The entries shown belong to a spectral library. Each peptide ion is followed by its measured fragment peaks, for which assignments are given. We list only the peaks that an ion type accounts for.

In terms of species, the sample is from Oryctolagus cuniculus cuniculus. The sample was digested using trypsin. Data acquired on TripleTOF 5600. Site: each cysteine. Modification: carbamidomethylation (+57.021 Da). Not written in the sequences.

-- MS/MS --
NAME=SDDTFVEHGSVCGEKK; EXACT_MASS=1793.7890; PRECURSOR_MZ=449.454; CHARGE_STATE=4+
129.101  1.00 = y1-H2O
120.081  0.64 = imm(F)
130.087  0.53 = y1-NH3
864.417  0.51 = y8
110.070  0.39 = imm(H)
147.111  0.39 = y1
102.054  0.38 = imm(E)
501.240  0.29 = y9++
720.374  0.29 = y6
175.071  0.27 = a2
203.062  0.21 = b2
275.205  0.21 = y2
1001.480  0.19 = y9
807.407  0.16 = y7
615.311  0.13 = y11++
1130.510  0.13 = y10
846.411  0.12 = y8-H2O
Match confidence: high, 99%

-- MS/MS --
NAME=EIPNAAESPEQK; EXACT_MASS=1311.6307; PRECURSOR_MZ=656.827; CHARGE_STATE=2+
501.267  1.00 = y4
588.300  0.79 = y5
859.417  0.69 = y8
973.453  0.62 = y9
215.140  0.55 = a2
283.138  0.55 = int. PNA
212.103  0.53 = int. PN
788.374  0.48 = y7
1070.507  0.46 = y10
535.759  0.45 = y10++
717.348  0.44 = y6
355.163  0.33 = int. PEQ
258.143  0.28 = y2-NH3
275.172  0.24 = y2
257.159  0.21 = y2-H2O
354.176  0.19 = int. PNAA
227.102  0.18 = int. PE
386.201  0.16 = y3-H2O
483.220  0.13 = int. PNAAE
956.423  0.13 = y9-NH3
484.240  0.13 = y4-NH3
337.151  0.12 = int. PEQ-H2O
699.327  0.12 = y6-H2O
314.136  0.11 = int. ESP
404.212  0.07 = y3
442.190  0.07 = int. SPEQ
199.109  0.06 = int. PE-CO
526.755  0.05 = y10-H2O++
1053.480  0.05 = y10-NH3
507.260  0.05 = b5-H2O
130.085  0.05 = y1-NH3
147.115  0.05 = y1
Match confidence: fairly high, 90%